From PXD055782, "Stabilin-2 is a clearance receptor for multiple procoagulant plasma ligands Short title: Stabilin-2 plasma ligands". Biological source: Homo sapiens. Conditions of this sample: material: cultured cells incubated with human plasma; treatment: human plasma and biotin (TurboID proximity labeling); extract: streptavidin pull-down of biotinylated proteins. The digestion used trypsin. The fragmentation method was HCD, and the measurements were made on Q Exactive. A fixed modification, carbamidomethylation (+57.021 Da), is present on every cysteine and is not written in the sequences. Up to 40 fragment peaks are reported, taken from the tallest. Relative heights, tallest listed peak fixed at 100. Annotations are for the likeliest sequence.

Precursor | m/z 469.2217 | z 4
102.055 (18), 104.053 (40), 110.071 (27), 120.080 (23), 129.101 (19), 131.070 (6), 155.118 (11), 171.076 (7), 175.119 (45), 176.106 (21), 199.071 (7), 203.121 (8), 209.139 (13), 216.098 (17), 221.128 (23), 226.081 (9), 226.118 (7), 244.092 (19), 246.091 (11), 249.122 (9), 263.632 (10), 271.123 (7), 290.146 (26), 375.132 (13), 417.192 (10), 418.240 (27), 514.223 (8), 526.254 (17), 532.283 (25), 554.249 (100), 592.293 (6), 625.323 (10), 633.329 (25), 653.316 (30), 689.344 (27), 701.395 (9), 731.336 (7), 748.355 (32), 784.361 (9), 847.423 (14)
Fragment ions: 175.12 = y1+; 290.15 = y2+; 418.24 = y3+; 532.28 = y4+; 633.33 = y5+; 748.36 = y6+; 847.42 = y7+; 417.19 = b3+; 554.25 = b4+; 653.32 = b5+; 784.36 = b6+; 514.22 = b8++; 731.34 = y6-NH3+; 271.12 = b2-NH3+; 526.25 = a4+; 625.32 = a5+; 216.10 = int(TN); 226.08 = int(NE-H2O); 244.09 = int(NE); 246.09 = int(MN); 375.13 = int(MNE); 102.06 = E immonium; 104.05 = M immonium; 110.07 = H immonium
Top candidate: MREHVMNEVDTNKDR
Conf.: 99%
Chemical formula: C74H124N26O27S2
Explained intensity: 73%
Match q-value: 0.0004
Source protein: Nucleobindin-2 (NUCB2, P80303)
Taxon: Homo sapiens
Neutral mass: 1872.858 Da
Order not fixed by the main ion series: M1-E3, N7-E8